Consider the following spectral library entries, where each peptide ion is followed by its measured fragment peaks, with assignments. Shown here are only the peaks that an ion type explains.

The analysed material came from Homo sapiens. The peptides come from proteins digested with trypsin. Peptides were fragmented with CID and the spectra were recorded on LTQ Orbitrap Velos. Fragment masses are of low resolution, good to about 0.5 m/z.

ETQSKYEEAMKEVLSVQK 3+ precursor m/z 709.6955
461.37	26	y4
567.05	52	y10++
574.39	32	y5 or b5
666.80	61	y17+++
673.43	51	y6
674.38	28	y6 iso1
768.63	22	b13-H2O++ or y13-H2O++
777.80	61	y13++ or b13++
802.49	100	y7
803.59	39	y7 iso1
841.73	34	y14++
885.26	70	y15++
930.66	26	y8
1179.60	18	b10-H2O
Est. probability: 99%